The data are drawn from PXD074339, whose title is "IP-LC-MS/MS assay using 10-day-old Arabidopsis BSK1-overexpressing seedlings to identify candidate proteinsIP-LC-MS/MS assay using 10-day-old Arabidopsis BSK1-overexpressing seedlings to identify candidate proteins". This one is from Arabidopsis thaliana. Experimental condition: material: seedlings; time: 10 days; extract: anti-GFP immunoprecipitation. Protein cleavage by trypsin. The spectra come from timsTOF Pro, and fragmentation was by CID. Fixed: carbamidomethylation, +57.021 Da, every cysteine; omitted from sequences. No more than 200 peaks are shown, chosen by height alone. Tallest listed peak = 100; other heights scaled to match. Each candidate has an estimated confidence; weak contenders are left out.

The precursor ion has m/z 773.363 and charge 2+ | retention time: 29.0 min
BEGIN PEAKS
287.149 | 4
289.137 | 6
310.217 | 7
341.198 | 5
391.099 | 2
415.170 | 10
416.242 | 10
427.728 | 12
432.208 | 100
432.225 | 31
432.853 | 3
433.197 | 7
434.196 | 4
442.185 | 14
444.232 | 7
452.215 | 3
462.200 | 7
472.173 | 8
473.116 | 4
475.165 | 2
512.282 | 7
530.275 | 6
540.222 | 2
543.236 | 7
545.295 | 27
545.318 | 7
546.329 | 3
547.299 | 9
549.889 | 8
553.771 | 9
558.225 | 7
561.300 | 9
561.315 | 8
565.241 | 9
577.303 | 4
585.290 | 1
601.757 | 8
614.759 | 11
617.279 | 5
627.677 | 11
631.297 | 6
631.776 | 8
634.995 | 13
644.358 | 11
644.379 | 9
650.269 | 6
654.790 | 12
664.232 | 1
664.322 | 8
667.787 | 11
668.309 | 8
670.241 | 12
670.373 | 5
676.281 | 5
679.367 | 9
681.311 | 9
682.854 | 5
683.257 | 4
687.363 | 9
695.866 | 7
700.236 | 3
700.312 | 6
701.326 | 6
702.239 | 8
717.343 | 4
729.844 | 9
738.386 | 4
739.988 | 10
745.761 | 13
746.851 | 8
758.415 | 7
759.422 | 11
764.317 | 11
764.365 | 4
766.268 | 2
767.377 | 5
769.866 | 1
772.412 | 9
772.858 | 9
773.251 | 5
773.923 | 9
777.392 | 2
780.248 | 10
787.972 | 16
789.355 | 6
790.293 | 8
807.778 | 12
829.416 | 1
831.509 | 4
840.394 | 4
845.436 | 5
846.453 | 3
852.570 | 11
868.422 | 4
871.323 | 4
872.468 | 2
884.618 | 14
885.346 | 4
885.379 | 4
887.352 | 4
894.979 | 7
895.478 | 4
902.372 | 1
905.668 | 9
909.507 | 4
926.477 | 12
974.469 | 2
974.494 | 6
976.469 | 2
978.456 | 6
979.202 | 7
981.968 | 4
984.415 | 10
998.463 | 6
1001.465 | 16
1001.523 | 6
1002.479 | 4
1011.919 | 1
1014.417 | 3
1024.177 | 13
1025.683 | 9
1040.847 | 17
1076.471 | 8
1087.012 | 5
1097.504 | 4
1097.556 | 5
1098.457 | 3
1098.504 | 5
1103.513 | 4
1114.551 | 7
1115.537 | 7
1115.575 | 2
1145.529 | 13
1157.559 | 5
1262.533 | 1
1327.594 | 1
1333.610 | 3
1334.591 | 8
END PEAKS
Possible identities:
1. LVACDDNNVIPCR 90%
Modifications: only the fixed ones
Theoretical neutral mass: 1544.7075 Da
Intensity explained: 18%
Order not shown by the fragments: L1-A3, D5-N7, P11-R13
Assigned peaks: 432.208 [y3+]; 545.295 [y4+]; 644.358 [y5+]; 984.415 [b9-NH3+]; 631.776 [y10++]; 310.217 [internal-VIP]; 444.232 [b4+]; 758.415 [y6+]; 764.365 [parent-H2O++]; 885.346 [b8-NH3+]; 1097.504 [b10-NH3+]; 391.099 [internal-CDD]; 902.372 [b8+]; 1262.533 [y10+]